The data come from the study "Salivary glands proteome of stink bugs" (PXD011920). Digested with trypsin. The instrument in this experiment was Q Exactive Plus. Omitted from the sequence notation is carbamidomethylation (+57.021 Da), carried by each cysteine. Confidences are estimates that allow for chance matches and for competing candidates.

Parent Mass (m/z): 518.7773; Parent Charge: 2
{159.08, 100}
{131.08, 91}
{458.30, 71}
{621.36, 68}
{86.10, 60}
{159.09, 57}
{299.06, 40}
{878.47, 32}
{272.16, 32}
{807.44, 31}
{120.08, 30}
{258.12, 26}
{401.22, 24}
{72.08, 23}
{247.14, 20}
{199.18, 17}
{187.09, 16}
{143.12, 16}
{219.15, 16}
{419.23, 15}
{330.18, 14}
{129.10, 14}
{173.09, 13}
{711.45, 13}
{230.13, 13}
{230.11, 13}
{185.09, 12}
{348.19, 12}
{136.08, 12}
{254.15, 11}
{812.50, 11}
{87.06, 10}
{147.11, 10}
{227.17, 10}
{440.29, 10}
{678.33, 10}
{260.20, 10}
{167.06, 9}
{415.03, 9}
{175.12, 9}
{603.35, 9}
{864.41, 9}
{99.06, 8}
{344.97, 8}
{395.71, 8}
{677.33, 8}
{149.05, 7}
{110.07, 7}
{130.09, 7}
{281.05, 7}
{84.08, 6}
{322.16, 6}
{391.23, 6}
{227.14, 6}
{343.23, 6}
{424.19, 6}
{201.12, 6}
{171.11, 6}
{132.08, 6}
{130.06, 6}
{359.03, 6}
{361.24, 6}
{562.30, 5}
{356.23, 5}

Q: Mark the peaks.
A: [(159.08, "b2"), (131.08, "a2"), (458.30, "y4"), (621.36, "y5"), (86.10, "immonium L/I"), (159.09, "immonium W"), (878.47, "y7"), (807.44, "y6"), (258.12, "int AW"), (129.10, "y1-18"), (230.13, "int AW-28"), (230.11, "b3"), (136.08, "immonium Y"), (147.11, "y1"), (440.29, "y4-18"), (260.20, "y2"), (603.35, "y5-18"), (395.71, "y6-17^2"), (130.09, "y1-17"), (84.08, "immonium K-17"), (343.23, "y3-18"), (361.24, "y3")]

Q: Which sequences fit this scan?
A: SAAWYPTLK - 99%

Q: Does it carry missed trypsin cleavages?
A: No missed sites.

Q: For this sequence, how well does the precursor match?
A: Calc. m/z 518.7767, error +1.1 ppm.

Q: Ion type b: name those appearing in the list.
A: b2 and b3.